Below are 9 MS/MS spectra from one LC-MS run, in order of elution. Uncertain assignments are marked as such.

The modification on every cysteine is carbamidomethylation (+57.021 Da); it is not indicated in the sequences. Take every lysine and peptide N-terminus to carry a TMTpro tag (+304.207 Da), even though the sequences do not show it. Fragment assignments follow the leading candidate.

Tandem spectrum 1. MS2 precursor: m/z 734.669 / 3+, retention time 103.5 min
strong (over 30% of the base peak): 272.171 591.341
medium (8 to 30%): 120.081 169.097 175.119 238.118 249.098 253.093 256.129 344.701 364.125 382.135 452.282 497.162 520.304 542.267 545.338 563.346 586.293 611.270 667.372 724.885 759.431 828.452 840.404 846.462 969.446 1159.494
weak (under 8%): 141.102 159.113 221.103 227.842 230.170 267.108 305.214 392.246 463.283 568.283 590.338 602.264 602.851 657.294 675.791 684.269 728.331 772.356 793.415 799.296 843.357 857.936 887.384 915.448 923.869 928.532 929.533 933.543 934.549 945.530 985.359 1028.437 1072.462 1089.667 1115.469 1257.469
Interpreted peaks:
175.119: y(1)
272.171: y(2)
684.269: y(6)
799.296: y(7)
985.359: y(9)
1257.469: y(12)
392.246: b(1)
463.283: b(2)
520.304: b(3)
591.341: b(4)
759.431: b(6)
846.462: b(7)
945.530: b(8)
586.293: y(6)-H3PO4
772.356: y(8)-H3PO4
887.384: y(9)-H3PO4
1072.462: y(11)-H3PO4
1159.494: y(12)-H3PO4
828.452: b(7)-H2O
563.346: a(4)
141.102: internal AP-CO
169.097: internal AP
238.118: internal PAS-H2O
256.129: internal PAS
305.214: cleaved tag
What it could be:
1. SAGAPASVSGQDADGSTS[Phospho]PR 0.75
2. SAGAPASVSGQDADGS[Phospho]TSPR 0.15
3. SAGAPASVSGQDADGST[Phospho]SPR 0.10
Measured neutral mass: 2200.985 Da

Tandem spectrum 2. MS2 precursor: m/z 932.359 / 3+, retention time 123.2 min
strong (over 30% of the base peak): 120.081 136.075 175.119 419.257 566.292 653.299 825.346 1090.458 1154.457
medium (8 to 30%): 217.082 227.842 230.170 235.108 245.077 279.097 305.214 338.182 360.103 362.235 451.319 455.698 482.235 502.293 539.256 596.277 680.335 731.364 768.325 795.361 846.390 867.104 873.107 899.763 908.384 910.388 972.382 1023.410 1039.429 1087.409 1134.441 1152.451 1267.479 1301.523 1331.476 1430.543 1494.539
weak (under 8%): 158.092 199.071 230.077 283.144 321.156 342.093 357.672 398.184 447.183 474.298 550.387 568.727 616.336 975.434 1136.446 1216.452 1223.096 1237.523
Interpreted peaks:
175.119: y(1)
338.182: y(2)
482.235: y(4)
539.256: y(5)
596.277: y(6)
653.299: y(7)
768.325: y(8)
825.346: y(9)
972.382: y(10)
1087.409: y(11)
1216.452: y(12)
1331.476: y(13)
1494.539: y(14)
362.235: b(1)
419.257: b(2)
566.292: b(3)
680.335: b(4)
795.361: b(5)
910.388: b(6)
1039.429: b(7)
1154.457: b(8)
1301.523: b(9)
158.092: y(1)-NH3
321.156: y(2)-NH3
908.384: y(10)-CH4SO
1023.410: y(11)-CH4SO
1152.451: y(12)-CH4SO
1267.479: y(13)-CH4SO
1430.543: y(14)-CH4SO
502.293: b(3)-CH4SO
616.336: b(4)-CH4SO
731.364: b(5)-CH4SO
846.390: b(6)-CH4SO
975.434: b(7)-CH4SO
1090.458: b(8)-CH4SO
1136.446: b(8)-H2O
1237.523: b(9)-CH4SO
217.082: internal DE-CO
230.077: internal ND
245.077: internal DE
279.097: internal YD
342.093: internal DDE-H2O
360.103: internal DDE
120.081: imm F
136.075: imm Y
305.214: cleaved tag
What it could be:
1. GGM[Oxidation]NDDEDFYDEDM[Oxidation]GDGGGGSYR 0.99
Formula: C106[13C]7H160N28[15N]2O49S2 | Intensity explained: 85% | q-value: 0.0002 | Measured neutral mass: 2794.055 Da

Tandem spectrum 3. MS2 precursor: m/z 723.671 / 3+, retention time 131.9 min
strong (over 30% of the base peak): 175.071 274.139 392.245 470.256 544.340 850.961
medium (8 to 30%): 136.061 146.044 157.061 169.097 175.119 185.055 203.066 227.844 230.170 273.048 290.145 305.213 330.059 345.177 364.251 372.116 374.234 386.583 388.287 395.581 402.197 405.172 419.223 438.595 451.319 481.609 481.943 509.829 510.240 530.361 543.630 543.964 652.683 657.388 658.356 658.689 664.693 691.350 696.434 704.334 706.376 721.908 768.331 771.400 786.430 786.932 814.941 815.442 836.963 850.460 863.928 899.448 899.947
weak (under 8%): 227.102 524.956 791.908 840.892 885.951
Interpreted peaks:
273.048: y(2)
372.116: y(3)
392.245: b(1)
509.829: b(4)^2
706.376: b(7)^2
863.928: b(10)^2
899.448: b(11)^2
175.071: y(2)-H3PO4
274.139: y(3)-H3PO4
345.177: y(4)-H3PO4
402.197: y(5)-H3PO4
544.340: b(5)-H3PO4^2
657.388: b(7)-H3PO4^2
721.908: b(8)-H3PO4^2
786.430: b(9)-H3PO4^2
814.941: b(10)-H3PO4^2
850.460: b(11)-H3PO4^2
364.251: a(1)
227.102: internal PE
530.361: internal PK
305.213: cleaved tag
786.932: b(9)-H3PO4^2 13C
815.442: b(10)-H3PO4^2 13C
899.947: b(11)^2 13C
What it could be:
1. SPPKS[Phospho]PEEEGAVS[Phospho]S 0.70
2. SPPKS[Phospho]PEEEGAVSS[Phospho] 0.25
Measured neutral mass: 2167.991 Da

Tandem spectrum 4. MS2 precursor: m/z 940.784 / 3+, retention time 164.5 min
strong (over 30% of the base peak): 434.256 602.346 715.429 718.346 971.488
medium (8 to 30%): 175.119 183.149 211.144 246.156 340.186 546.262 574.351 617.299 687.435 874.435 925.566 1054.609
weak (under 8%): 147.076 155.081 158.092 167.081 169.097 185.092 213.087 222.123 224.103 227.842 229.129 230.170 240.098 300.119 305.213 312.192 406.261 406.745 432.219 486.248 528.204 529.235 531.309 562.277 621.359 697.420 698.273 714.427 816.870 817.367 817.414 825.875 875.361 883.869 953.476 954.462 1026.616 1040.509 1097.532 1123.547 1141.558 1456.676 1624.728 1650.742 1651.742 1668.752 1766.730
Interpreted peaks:
175.119: y(1)
246.156: y(2)
432.219: y(4)
546.262: y(5)
617.299: y(6)
718.346: y(7)
817.414: y(8)
874.435: y(9)
971.488: y(10)
486.248: y(10)^2
1766.730: y(18)
883.869: y(18)^2
434.256: b(1)
531.309: b(2)
602.346: b(3)
715.429: b(4)
925.566: b(6)
1054.609: b(7)
158.092: y(1)-NH3
229.129: y(2)-NH3
529.235: y(5)-NH3
953.476: y(10)-H2O
954.462: y(10)-NH3
1040.509: y(11)-H3PO4
1141.558: y(12)-H3PO4
1456.676: y(16)-H3PO4
1668.752: y(18)-H3PO4
875.361: y(18)-NH3^2
697.420: b(4)-H2O
406.261: a(1)
574.351: a(3)
687.435: a(4)
1026.616: a(7)
155.081: internal PG
169.097: internal PA
183.149: internal LP-CO
185.092: internal PD-CO
211.144: internal LP
213.087: internal PD
300.119: internal PDS
340.186: internal PLE
528.204: internal PDSGGN
621.359: internal PALPLE
305.213: cleaved tag
What it could be:
1. EPALPLEPDSGGNTS[Phospho]PGVTANGEAR 0.95
Formula: C109[13C]7H188N31[15N]2O46P | Intensity explained: 90% | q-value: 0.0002 | Measured neutral mass: 2819.330 Da

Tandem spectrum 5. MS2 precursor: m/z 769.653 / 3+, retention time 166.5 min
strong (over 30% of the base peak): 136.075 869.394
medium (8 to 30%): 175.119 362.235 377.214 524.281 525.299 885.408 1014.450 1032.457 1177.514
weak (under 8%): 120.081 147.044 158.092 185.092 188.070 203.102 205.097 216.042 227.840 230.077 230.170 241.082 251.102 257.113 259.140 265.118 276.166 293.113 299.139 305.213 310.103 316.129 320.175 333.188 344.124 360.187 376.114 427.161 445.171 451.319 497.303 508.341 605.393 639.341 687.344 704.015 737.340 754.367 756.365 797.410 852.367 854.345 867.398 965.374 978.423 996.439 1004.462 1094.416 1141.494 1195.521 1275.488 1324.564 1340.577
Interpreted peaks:
175.119: y(1)
276.166: y(2)
377.214: y(3)
524.281: y(4)
687.344: y(5)
854.345: y(6)
1275.488: y(9)
362.235: b(1)
525.299: b(2)
639.341: b(3)
754.367: b(4)
869.394: b(5)
1032.457: b(6)
1195.521: b(7)
1324.564: b(8)
158.092: y(1)-NH3
259.140: y(2)-NH3
360.187: y(3)-NH3
756.365: y(6)-H3PO4
885.408: y(7)-H3PO4
965.374: y(7)-H2O
1094.416: y(8)-H2O
1340.577: y(10)-H3PO4
737.340: b(4)-NH3
852.367: b(5)-NH3
1014.450: b(6)-H2O
1177.514: b(7)-H2O
497.303: a(2)
1004.462: a(6)
185.092: internal TT-H2O
203.102: internal TT
230.077: internal ND
265.118: internal YE-CO
293.113: internal YE
120.081: imm F
136.075: imm Y
305.213: cleaved tag
What it could be:
1. GYNDDYYEES[Phospho]YFTTR 0.99
Formula: C94[13C]7H137N20[15N]2O38P | Intensity explained: 84% | Measured neutral mass: 2305.937 Da

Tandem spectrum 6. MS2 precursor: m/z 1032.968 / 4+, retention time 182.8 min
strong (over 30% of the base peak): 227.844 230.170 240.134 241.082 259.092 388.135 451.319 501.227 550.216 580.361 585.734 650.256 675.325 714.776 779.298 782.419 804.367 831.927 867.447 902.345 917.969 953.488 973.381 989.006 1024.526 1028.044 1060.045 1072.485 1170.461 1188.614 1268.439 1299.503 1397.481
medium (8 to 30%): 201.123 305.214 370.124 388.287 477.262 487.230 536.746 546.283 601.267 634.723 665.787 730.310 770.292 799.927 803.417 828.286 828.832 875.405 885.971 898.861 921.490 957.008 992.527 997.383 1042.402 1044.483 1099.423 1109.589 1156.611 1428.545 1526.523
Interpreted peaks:
451.319: y(1)
580.361: y(2)
477.262: b(2)
902.345: b(5)
973.381: b(6)
1268.439: b(9)
1397.481: b(10)
1526.523: b(11)
546.283: b(3)-H3PO4
675.325: b(4)-H3PO4
804.367: b(5)-H3PO4
875.405: b(6)-H3PO4
1042.402: b(7)-H3PO4
1099.423: b(8)-H3PO4
1170.461: b(9)-H3PO4
1299.503: b(10)-H3PO4
1428.545: b(11)-H3PO4
370.124: internal EEE-H2O
388.135: internal EEE
305.214: cleaved tag
What it could be:
1. GDS[Phospho]EEAS[Phospho]GAEEEVGTVAAAATAGKEM[Oxidation]DSNEK 0.90
Formula: C144[13C]21H271N37[15N]6O72P2S | Intensity explained: 32% | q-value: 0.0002 | Measured neutral mass: 4127.843 Da

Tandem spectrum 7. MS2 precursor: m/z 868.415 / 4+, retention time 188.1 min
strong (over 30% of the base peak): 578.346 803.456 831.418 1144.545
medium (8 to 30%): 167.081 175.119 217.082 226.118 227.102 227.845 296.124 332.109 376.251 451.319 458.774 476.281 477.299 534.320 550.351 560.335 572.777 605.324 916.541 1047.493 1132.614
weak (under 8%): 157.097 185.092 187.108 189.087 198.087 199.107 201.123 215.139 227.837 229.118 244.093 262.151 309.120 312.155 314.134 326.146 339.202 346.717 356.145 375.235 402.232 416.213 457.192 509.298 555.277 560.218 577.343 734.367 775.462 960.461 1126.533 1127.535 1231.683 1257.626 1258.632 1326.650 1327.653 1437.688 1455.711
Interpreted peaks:
175.119: y(1)
262.151: y(2)
375.235: y(3)
476.281: y(4)
605.324: y(5)
734.367: y(6)
831.418: y(7)
416.213: y(7)^2
960.461: y(8)
1047.493: y(9)
1144.545: y(10)
572.777: y(10)^2
1257.626: y(11)
376.251: b(1)
477.299: b(2)
578.346: b(3)
803.456: b(5)
916.541: b(6)
1132.614: b(8)
1231.683: b(9)
1126.533: y(10)-H2O
1326.650: y(12)-H3PO4
560.335: b(3)-H2O
550.351: a(3)
775.462: a(5)
157.097: internal PS-CO
167.081: internal PS-H2O
185.092: internal PS
187.108: internal VS
189.087: internal TD-CO
199.107: internal TP
201.123: internal LS
215.139: internal LT
217.082: internal TD
226.118: internal PQ
227.102: internal EP
229.118: internal DL
244.093: internal DQ
296.124: internal PSE-H2O
314.134: internal PSE
332.109: internal SED
339.202: internal PQL
356.145: internal EPE
457.192: internal PEET
555.277: internal PQLTD
1127.535: y(10)-H2O 13C
1258.632: y(11) 13C
1327.653: y(12)-H3PO4 13C
What it could be:
1. ATTPQLTDVSEDLDQQS[Phospho]LPSEPEETLSR 0.70
2. ATTPQLTDVS[Phospho]EDLDQQSLPSEPEETLSR 0.25
Measured neutral mass: 3469.631 Da

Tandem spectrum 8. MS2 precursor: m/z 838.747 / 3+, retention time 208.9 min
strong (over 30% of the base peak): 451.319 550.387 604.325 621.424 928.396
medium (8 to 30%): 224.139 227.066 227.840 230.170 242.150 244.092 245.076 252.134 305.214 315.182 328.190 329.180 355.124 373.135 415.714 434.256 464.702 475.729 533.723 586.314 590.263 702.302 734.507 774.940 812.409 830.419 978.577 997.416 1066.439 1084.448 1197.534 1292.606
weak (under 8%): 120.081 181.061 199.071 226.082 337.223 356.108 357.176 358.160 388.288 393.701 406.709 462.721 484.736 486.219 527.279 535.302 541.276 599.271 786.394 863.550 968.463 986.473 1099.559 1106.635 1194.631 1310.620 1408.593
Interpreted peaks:
451.319: y(1)
550.387: y(2)
621.424: y(3)
734.507: y(4)
863.550: y(5)
978.577: y(6)
1106.635: y(7)
434.256: b(1)
535.302: b(2)
702.302: b(3)
928.396: b(5)
1408.593: b(9)
604.325: b(3)-H3PO4
830.419: b(5)-H3PO4
997.416: b(6)-H2O
1084.448: b(7)-H3PO4
1197.534: b(8)-H3PO4
1310.620: b(9)-H3PO4
227.066: internal DE-H2O
242.150: internal IQ
244.092: internal QD
245.076: internal DE
355.124: internal QDE-H2O
357.176: internal IQD
358.160: internal DEI
373.135: internal QDE
486.219: internal IQDE
305.214: cleaved tag
What it could be:
1. ETS[Phospho]PESS[Phospho]LIQDEIAVK 0.75
2. ETS[Phospho]PES[Phospho]SLIQDEIAVK 0.20
Measured neutral mass: 2513.219 Da

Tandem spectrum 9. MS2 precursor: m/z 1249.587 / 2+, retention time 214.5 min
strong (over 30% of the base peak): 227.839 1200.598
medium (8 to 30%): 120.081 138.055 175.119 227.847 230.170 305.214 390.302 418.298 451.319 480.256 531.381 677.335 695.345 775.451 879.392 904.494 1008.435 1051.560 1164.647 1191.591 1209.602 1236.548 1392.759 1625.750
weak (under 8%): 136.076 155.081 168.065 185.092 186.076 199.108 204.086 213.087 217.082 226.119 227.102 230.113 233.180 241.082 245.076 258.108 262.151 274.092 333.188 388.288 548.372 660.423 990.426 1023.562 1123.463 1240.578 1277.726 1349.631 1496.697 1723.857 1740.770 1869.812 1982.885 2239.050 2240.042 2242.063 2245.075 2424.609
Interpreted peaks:
175.119: y(1)
262.151: y(2)
333.188: y(3)
480.256: y(4)
418.298: b(1)
531.381: b(2)
660.423: b(3)
775.451: b(4)
904.494: b(5)
1051.560: b(6)
1164.647: b(7)
1277.726: b(8)
1392.759: b(9)
1723.857: b(12)
677.335: y(6)-H3PO4
879.392: y(8)-H3PO4
1008.435: y(9)-H3PO4
1123.463: y(10)-H3PO4
1236.548: y(11)-H3PO4
1349.631: y(12)-H3PO4
1496.697: y(13)-H3PO4
1625.750: y(14)-H3PO4
1740.770: y(15)-H3PO4
1869.812: y(16)-H3PO4
1982.885: y(17)-H3PO4
390.302: a(1)
1023.562: a(6)
1200.598: precursor-H3PO4^2
1240.578: precursor-H2O^2
217.082: internal ES
245.076: internal ED
120.081: imm F
305.214: cleaved tag
What it could be:
1. LIEDEFIIDESDQS[Phospho]FASR 0.70
2. LIEDEFIIDES[Phospho]DQSFASR 0.25
Measured neutral mass: 2497.159 Da

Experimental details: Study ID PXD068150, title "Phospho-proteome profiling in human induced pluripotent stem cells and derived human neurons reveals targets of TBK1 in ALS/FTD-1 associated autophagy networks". The sample derives from Homo sapiens. Cell pellets lysed in guanidine HCl, reduced, alkylated, LysC/trypsin digested, TMTpro 18-plex labelled and pooled; TiO2 phosphopeptide enrichment with flow-through kept; high-pH reversed-phase fractionation; Orbitrap LC-MS/MS with HCD MS2. The proteins were cleaved with trypsin. The fragments were produced by HCD.